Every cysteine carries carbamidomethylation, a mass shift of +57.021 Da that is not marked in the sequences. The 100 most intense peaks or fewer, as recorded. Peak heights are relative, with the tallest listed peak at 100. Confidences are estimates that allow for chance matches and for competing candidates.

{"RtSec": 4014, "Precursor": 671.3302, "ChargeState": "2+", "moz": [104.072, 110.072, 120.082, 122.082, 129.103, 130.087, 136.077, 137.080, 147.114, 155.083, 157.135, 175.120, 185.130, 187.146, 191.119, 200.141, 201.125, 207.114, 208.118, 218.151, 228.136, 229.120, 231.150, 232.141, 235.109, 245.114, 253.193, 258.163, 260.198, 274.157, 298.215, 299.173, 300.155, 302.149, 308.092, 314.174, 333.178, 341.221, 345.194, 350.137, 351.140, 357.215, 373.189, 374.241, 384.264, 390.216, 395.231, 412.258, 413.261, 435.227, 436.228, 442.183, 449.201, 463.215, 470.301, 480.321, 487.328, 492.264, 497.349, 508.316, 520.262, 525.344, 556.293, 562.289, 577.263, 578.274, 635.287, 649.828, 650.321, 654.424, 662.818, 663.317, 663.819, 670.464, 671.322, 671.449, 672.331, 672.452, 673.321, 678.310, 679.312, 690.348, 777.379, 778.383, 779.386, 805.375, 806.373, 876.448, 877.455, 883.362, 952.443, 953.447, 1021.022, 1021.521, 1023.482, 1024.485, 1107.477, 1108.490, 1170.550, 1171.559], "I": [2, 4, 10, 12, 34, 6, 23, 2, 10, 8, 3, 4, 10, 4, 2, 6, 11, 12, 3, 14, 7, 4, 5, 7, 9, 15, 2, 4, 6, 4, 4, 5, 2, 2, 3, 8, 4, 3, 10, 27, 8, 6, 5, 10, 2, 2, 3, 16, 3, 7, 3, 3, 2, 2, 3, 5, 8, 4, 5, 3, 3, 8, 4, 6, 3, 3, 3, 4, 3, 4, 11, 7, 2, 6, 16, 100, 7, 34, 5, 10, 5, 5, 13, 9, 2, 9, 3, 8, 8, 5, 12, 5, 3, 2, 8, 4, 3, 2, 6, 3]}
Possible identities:
#1 [+43.0058]-KFAFDQTQDAK: 90%
Theoretical neutral mass: 1340.6361 Da
Mass error: +7.3 ppm
Intensity explained: 26%
Backbone bonds with an ion: 9 of 10
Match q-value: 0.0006
Precursor neutral mass: 1340.646 Da
Residues whose order the peaks leave open: T7-Q8
Fragment annotation:
* 120.082 = F immonium
* 129.103 = y1-H2O
* 130.087 = y1-NH3
* 147.114 = y1
* 200.141 = y2-H2O
* 201.125 = y2-NH3
* 218.151 = y2
* 302.149 = b2-NH3
* 333.178 = y3
* 373.189 = b3-NH3
* 390.216 = b3
* 520.262 = b4-NH3
* 562.289 = y5
* 577.263 = y10-NH3++
* 635.287 = b5-NH3
* 662.818 = p-NH3++
* 663.317 = p-NH3++ isotope
* 663.819 = p-NH3++ 2nd isotope
* 673.321 = y6-NH3
* 690.348 = y6
* 805.375 = y7
* 806.373 = y7 isotope
* 952.443 = y8
* 953.447 = y8 isotope
* 1023.482 = y9
* 1024.485 = y9 isotope
* 1107.477 = b9-NH3
* 1170.550 = y10
* 1171.559 = y10 isotope

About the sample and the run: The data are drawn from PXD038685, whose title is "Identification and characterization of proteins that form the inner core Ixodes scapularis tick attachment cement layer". Species in the dataset: Ixodes scapularis and Oryctolagus cuniculus. The sample: extract: urea protein extract, trypsin digest. enzyme=trypsin. Source instrument: Q Exactive HF.